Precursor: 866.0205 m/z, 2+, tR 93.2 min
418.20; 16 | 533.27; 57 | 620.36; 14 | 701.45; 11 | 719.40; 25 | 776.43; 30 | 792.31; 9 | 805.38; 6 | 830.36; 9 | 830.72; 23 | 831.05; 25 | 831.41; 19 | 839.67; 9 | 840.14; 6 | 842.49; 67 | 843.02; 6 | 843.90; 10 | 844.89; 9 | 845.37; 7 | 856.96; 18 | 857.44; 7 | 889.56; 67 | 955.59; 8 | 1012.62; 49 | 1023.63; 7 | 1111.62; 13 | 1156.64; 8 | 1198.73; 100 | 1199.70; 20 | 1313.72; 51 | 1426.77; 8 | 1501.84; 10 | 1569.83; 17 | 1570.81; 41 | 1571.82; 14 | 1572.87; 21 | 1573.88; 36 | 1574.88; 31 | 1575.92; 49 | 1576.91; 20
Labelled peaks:
y8	842.49
y9	955.59
y10	1012.62
y11	1111.62
y12	1198.73
y13	1313.72
b1	418.20
b2	533.27
b3	620.36
b4	719.40
b5	776.43
b6	889.56
b9	1156.64
b4-H2O	701.45
precursor-H2O^2	856.96
y12 iso1	1199.70
Sequence: [TMTpro]-LDSVGLPGLTLSVR (prob. 0.99)
Chemical formula: C71[13C]7H136N18[15N]2O23 | Calculated monoisotopic mass: 1730.0263 Da | Precursor error: +0.1 ppm | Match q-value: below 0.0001 | Species: Streptomyces formicae | Measured neutral mass: 1730.026 Da | Order not shown by the fragments: P7-L9, T10-R14

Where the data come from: Origin (species): Streptomyces formicae. Sample conditions: material: whole-cell biomass; medium: SFM agar; time: 5 days growth. The peptides result from digestion with trypsin. The fragmentation method was CID, and the measurements were made on Orbitrap Eclipse. The fragment scans are low resolution (about ±0.5 m/z).